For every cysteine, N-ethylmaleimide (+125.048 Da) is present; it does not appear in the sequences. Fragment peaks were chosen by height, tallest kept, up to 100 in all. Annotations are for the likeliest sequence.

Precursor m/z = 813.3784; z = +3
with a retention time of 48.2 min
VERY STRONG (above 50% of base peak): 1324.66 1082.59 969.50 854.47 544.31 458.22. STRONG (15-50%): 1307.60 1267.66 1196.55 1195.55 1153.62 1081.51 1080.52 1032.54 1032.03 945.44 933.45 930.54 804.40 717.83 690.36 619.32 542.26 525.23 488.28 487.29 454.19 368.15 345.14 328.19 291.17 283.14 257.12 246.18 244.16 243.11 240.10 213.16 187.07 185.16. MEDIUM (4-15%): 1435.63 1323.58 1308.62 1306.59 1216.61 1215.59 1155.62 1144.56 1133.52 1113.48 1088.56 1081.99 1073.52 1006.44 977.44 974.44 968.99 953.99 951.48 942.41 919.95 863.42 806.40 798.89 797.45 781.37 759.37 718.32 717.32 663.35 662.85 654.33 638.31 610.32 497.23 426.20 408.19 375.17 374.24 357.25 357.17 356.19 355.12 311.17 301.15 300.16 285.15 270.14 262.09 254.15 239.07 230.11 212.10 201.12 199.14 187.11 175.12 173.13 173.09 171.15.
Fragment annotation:
246.18	y2 +VK
759.37	y6
945.44	y8 +GE
1073.52	y9 +K
1144.56	y10 +A
1215.59	y11 +A
1006.44	y17++
1113.48	y19++ +DV
213.16	b2 +LV
328.19	b3 +D
974.44	b18-NH3++
185.16	a2
Rank 1: LVDVEDM[Oxidation]NYQAAKGEGEVCVK (confidence 0.90)
PTMs: oxidation on M7
Molecular formula: C103H164N26O38S2
Calculated mass: 2437.1141 Da
Precursor mass error: -0.3 ppm
Share of listed intensity explained: 10%
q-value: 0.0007
Source protein: Long-chain-fatty-acid--CoA ligase 1 (Acsl1, P18163)
Order taken from the database: L1-V2, E5-Q10, G14-E15, G16-C19, V20-K21
Further peaks fit a co-eluting peptide: ATQQDFENAMNQVK, charge 2, m/z 812.37; its peaks: b2 173.09, y3 374.24, y5 619.32, y6 690.36, y7 804.40, y8 933.45

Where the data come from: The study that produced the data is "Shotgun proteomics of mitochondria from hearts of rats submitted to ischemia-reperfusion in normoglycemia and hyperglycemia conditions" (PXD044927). The biological source of the sample is Rattus norvegicus. The sample: material: cardiac mitochondria; treatment: ex vivo ischemia-reperfusion; medium: hyperglycemic Krebs-Henseleit buffer. The enzyme used for digestion was trypsin. For these measurements the instrument was Q Exactive HF.